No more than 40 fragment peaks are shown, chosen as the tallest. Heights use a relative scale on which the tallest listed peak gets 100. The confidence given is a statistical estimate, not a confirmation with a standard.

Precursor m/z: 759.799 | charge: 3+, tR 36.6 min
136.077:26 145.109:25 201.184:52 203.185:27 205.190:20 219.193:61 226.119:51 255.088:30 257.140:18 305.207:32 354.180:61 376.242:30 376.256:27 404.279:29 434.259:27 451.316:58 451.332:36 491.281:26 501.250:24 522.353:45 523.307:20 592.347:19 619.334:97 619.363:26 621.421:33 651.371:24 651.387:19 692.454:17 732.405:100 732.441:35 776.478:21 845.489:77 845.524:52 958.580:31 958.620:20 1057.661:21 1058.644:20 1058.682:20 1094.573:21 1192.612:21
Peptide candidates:
1) [+304.2054]-EGQILIVPQQFVVAK[+304.2054] [confident, 99%]
Modifications: an iTRAQ 8-plex tag on the N-terminus and an iTRAQ 8-plex tag on K15
Formula: C92[13C]14H177N25[15N]2O27
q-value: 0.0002
Source protein: Cupin type-1 domain-containing protein (Ahy_B06g081675, A0A444YLR8)
Location: 348-362
Protein's organism: Arachis hypogaea
Peak identities:
434.259	b(1)
451.316	y(1)
491.281	b(2)
522.353	y(2)
619.334	b(3)
621.421	y(3)
732.405	b(4)
845.489	b(5)
958.580	b(6)
1057.661	b(7)

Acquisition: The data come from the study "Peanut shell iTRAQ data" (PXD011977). The material is from Arachis hypogaea. Recorded for this sample: run type: fraction series; material: shell; extract: high-pH reversed-phase peptide fraction; itraq channels: mixed treatment conditions. Digestion enzyme: trypsin. Measurements were performed with TripleTOF 5600 as the instrument.